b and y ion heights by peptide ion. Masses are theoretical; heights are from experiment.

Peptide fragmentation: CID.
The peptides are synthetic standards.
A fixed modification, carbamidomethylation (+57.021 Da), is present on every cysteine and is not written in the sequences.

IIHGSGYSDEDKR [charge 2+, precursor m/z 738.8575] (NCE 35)
283.158 1 b6(2+)
303.214 30 y2
364.234 19 b3
364.690 19 b7(2+)
418.241 3 y3
421.256 3 b4
485.217 2 y8(2+)
508.288 6 b5
530.241 2 b10(2+)
547.283 13 y4
557.244 4 y10(2+)
565.309 3 b6
625.773 100 y11(2+)
662.310 5 y5
728.373 3 b7
749.342 9 y6
815.405 4 b8
912.406 7 y7
930.432 10 b9
969.427 11 y8
1056.459 12 y9
1059.474 2 b10
1113.481 33 y10
1174.501 22 b11
1250.540 4 y11
1302.596 3 b12

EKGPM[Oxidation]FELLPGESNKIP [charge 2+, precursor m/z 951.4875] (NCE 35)
315.166 1 b3
357.250 1 y3
471.293 1 y4
531.270 1 b9(2+)
534.308 1 y10(2+)
558.325 1 y5
559.254 1 b5
608.308 1 b11(2+)
672.364 1 y12(2+)
706.323 1 b6
716.345 1 b13(2+)
744.389 1 y7
745.882 1 y13(2+)
773.366 1 b14(2+)
794.408 1 y14(2+)
835.365 1 b7
837.414 7 b15(2+)
841.441 16 y8
886.966 5 y16(2+)
893.956 100 b16(2+)
954.525 1 y9
1061.534 16 b9
1067.609 1 y10
1158.586 1 b10
1196.652 1 y11
1215.608 1 b11
1343.721 1 y12
1344.650 2 b12
1431.682 1 b13
1545.725 1 b14
1587.809 1 y14
1644.830 1 y15
1673.820 1 b15

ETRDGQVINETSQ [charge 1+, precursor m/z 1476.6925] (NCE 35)
502.226 11 b4
559.247 1 b5
578.242 1 y5
691.326 1 y6
786.374 2 b7
899.458 2 b8
918.453 1 y8
975.474 1 y9
1013.501 10 b9
1090.501 1 y10
1142.544 24 b10
1243.591 3 b11
1246.602 9 y11
1330.623 42 b12
1347.650 100 y12

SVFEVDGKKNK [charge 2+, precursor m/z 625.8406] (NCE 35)
187.108 3 b2
261.156 16 y2
334.176 19 b3
345.201 1 y6(2+)
389.251 14 y3
394.735 3 y7(2+)
459.256 12 y8(2+)
463.219 27 b4
495.766 5 b9(2+)
517.346 10 y4
532.790 100 y9(2+)
552.788 12 b10(2+)
562.287 100 b5
574.367 66 y5
582.325 12 y10(2+)
677.314 22 b6
689.394 43 y6
734.336 3 b7
788.462 40 y7
862.430 10 b8
917.505 22 y8
990.525 32 b9
1064.573 28 y9
1104.568 15 b10

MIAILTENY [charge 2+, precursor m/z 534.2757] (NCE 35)
182.081 47 y1
245.132 5 b2
296.124 29 y2
316.169 10 b3
425.167 13 y3
429.253 51 b4
526.214 86 y4
542.337 45 b5
639.298 31 y5
643.385 18 b6
752.383 5 y6
772.427 100 b7
823.420 4 y7
886.470 51 b8
936.504 1 y8

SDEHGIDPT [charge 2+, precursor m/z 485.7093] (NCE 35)
203.066 2 b2
217.118 57 y2
235.088 1 b4(2+)
320.140 1 b6(2+)
320.158 1 y6(2+)
332.109 23 b3
332.145 23 y3
377.654 2 b7(2+)
426.180 33 b8(2+)
442.193 2 y8(2+)
445.229 3 y4
469.168 4 b4
502.251 1 y5
526.189 1 b5
639.273 40 b6
639.310 40 y6
754.300 100 b7
768.352 2 y7
851.353 5 b8
883.379 1 y8

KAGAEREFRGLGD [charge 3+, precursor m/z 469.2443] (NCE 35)
134.045 1 y1
191.066 1 y2
200.139 1 b2
257.161 1 b3
304.150 1 y3
307.174 1 b6(2+)
328.198 1 b4
332.674 1 y6(2+)
361.172 1 y4
371.696 1 b7(2+)
397.196 1 y7(2+)
445.230 1 b8(2+)
475.246 3 y8(2+)
517.273 1 y5
523.281 1 b9(2+)
539.767 1 y9(2+)
551.791 1 b10(2+)
575.286 1 y10(2+)
603.797 41 y11(2+)
608.333 1 b11(2+)
613.342 1 b6
636.844 1 b12(2+)
639.315 100 y12(2+)
664.341 2 y6
742.384 1 b7
793.384 1 y7

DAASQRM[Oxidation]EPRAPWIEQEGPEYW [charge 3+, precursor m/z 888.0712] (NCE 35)
258.108 1 b3
315.154 1 b6(2+)
345.140 1 b4
368.160 10 y2
453.193 1 b8(2+)
473.199 1 b5
497.203 2 y3
501.719 1 b9(2+)
579.770 6 b10(2+)
594.256 9 y4
615.288 14 b11(2+)
629.300 1 b6
651.277 16 y5
663.815 1 b12(2+)
756.854 26 b13(2+)
780.320 8 y6
813.396 63 b14(2+)
830.891 3 y13(2+)
877.918 17 b15(2+)
879.418 9 y14(2+)
905.378 4 b8
908.378 7 y7
941.947 39 b16(2+)
943.939 2 y15(2+)
1002.431 1 b9
1006.468 82 b17(2+)
1017.457 1 y16(2+)
1034.979 51 b18(2+)
1037.421 16 y8
1083.505 4 b19(2+)
1095.507 2 y17(2+)
1148.027 100 b20(2+)
1150.505 8 y9
1158.532 1 b10
1159.537 2 y18(2+)
1203.053 6 y19(2+)
1229.558 89 b21(2+)
1229.569 89 b11
1238.571 2 y20(2+)
1336.584 1 y10
1433.637 3 y11
1504.674 1 y12
1660.775 1 y13
1754.828 1 b15
1757.828 1 y14

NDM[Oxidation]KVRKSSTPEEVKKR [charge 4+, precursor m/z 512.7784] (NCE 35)
175.119 23 y1
216.158 3 y3(2+)
230.077 9 b2
265.692 100 y4(2+)
295.843 1 y7(3+)
296.829 1 b7(3+)
303.214 35 y2
330.214 73 y5(2+)
377.113 8 b3
380.692 6 b6(2+)
387.547 4 y10(3+)
388.533 1 b10(3+)
394.735 2 y6(2+)
420.884 4 b11(3+)
430.245 4 y11(3+)
431.309 46 y3
443.261 42 y7(2+)
444.740 33 b7(2+)
463.898 14 b12(3+)
482.279 56 y12(3+)
488.256 94 b8(2+)
493.785 30 y8(2+)
506.912 4 b13(3+)
515.302 1 y13(3+)
530.377 23 y4
531.772 12 b9(2+)
537.301 19 y9(2+)
539.935 10 b14(3+)
558.000 45 y14(3+)
580.817 55 y10(2+)
582.296 20 b10(2+)
582.633 7 b15(3+)
604.276 21 b5
607.012 74 y15(3+)
625.332 61 b16(3+)
630.822 9 b11(2+)
644.865 42 y11(2+)
645.354 42 y16(3+)
659.420 28 y5
695.343 88 b12(2+)
722.915 1 y12(2+)
759.865 97 b13(2+)
760.377 97 b6
772.449 1 y13(2+)
788.462 7 y6
809.399 22 b14(2+)
873.446 9 b15(2+)
885.515 9 y7
888.472 1 b7
986.563 2 y8
1062.536 1 b9
1389.679 1 b12

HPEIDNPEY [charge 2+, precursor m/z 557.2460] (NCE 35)
182.081 20 y1
235.119 2 b2
239.126 1 b4(2+)
296.640 1 b5(2+)
311.124 1 y2
353.661 1 b6(2+)
364.162 1 b3
402.188 20 b7(2+)
408.177 32 y3
466.709 100 b8(2+)
477.246 2 b4
522.219 2 y4
592.273 4 b5
637.246 1 y5
706.315 56 b6
750.330 1 y6
803.368 3 b7
879.373 1 y7
932.411 83 b8
976.426 1 y8

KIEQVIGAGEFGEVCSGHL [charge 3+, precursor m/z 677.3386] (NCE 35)
242.186 9 b2
250.147 1 b4(2+)
269.161 10 y2
287.126 6 y5(2+)
326.182 12 y3
336.660 5 y6(2+)
356.224 8 b6(2+)
371.229 11 b3
401.182 3 y7(2+)
413.214 23 y4
420.253 9 b8(2+)
429.692 10 y8(2+)
499.287 8 b4
503.227 29 y9(2+)
513.285 12 b10(2+)
567.748 10 y10(2+)
573.245 100 y5
586.819 49 b11(2+)
596.259 23 y11(2+)
598.356 47 b5
615.330 27 b12(2+)
631.777 26 y12(2+)
660.288 56 y13(2+)
672.313 11 y6
679.851 1 b13(2+)
711.440 32 b6
716.830 15 y14(2+)
729.385 88 b14(2+)
766.364 3 y15(2+)
768.461 8 b7
801.356 28 y7
809.401 45 b15(2+)
830.393 8 y16(2+)
839.499 14 b8
852.917 23 b16(2+)
858.377 74 y8
881.427 19 b17(2+)
894.915 21 y17(2+)
896.520 9 b9
949.957 98 b18(2+)
951.457 25 y18(2+)
1005.446 21 y9
1025.563 26 b10
1134.488 2 y10
1172.631 5 b11
1191.510 3 y11
1229.652 2 b12
1262.547 1 y12
1319.568 1 y13
1358.695 1 b13
1457.763 1 b14

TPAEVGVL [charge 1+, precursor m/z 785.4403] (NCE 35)
231.170 1 y2
270.145 3 b3
288.192 1 y3
387.260 5 y4
399.187 24 b4
498.256 49 b5
516.303 3 y5
555.277 21 b6
587.340 3 y6
654.346 100 b7
684.393 3 y7

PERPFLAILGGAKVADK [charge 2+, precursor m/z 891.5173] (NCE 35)
262.140 1 y2
333.177 2 y3
373.214 1 y8(2+)
383.204 6 b3
432.245 4 y4
462.769 1 b8(2+)
480.257 1 b4
486.298 1 y10(2+)
547.821 1 b10(2+)
560.340 2 y5
576.332 2 b11(2+)
578.358 1 y12(2+)
611.851 2 b12(2+)
627.325 2 b5
631.377 1 y6
675.898 4 b13(2+)
688.399 2 y7
700.419 1 y14(2+)
725.432 28 b14(2+)
740.409 5 b6
745.420 6 y8
760.951 12 b15(2+)
778.470 8 y15(2+)
811.446 9 b7
818.464 100 b16(2+)
842.991 2 y16(2+)
858.504 7 y9
924.530 15 b8
971.588 2 y10
1037.614 20 b9
1042.625 3 y11
1094.636 7 b10
1151.657 5 b11
1155.710 1 y12
1222.694 20 b12
1302.778 1 y13
1350.789 11 b13
1399.831 8 y14
1449.858 5 b14
1520.895 1 b15
1555.932 1 y15
1635.922 1 b16

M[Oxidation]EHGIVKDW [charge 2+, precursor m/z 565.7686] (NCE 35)
205.097 25 y1
236.086 1 b4(2+)
274.147 11 y4(2+)
277.085 6 b2
320.124 43 y2
342.163 4 b6(2+)
359.200 10 y6(2+)
406.210 5 b7(2+)
414.144 23 b3
448.219 49 y3
463.724 100 b8(2+)
471.166 12 b4
492.251 7 y8(2+)
547.287 92 y4
584.250 37 b5
660.372 8 y5
683.318 82 b6
717.393 40 y6
811.413 48 b7
854.452 29 y7
926.440 31 b8
983.495 2 y8